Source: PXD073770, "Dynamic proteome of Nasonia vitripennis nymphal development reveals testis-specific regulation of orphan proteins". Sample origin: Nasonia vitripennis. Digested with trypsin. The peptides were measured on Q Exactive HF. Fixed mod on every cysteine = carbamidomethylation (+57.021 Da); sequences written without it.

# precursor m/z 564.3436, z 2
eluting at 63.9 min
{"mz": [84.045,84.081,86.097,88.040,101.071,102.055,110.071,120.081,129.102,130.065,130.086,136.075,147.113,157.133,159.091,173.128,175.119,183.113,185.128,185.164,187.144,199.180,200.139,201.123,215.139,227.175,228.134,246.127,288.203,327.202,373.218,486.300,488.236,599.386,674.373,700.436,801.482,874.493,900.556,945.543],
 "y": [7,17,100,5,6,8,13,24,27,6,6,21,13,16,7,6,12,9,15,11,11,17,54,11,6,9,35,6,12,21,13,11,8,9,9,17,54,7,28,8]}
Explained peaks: 175.119 = y1+ +R, 373.218 = y3+ +PT, 486.300 = y4+ +I, 599.386 = y5+ +I, 700.436 = y6+ +T, 801.482 = y7+ +T, 900.556 = y8+ +V, 228.134 = b2+ +NL, 327.202 = b3+ +V, 200.139 = a2+, 173.128 = internal VT-CO, 183.113 = internal VT-H2O, 187.144 = internal TI-CO, 199.180 = internal II-CO, 201.123 = internal VT, 215.139 = internal TI, 227.175 = internal II, 86.097 = L/I immonium
Top hit: NLVTTIIPTR
Probability correct: 99%
Alternative assignments: none
Mods: none
Theoretical neutral mass: 1126.6710 Da
Precursor mass error: +1.5 ppm
Explained intensity: 63%
Bond coverage: 7 of 9
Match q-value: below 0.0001
Protein: Diphthine--ammonia ligase (100116698, A0A7M7HJC8)
Position in protein: 681-690
Taxon: Nasonia vitripennis
Residues whose order the peaks leave open: N1-L2, P8-T9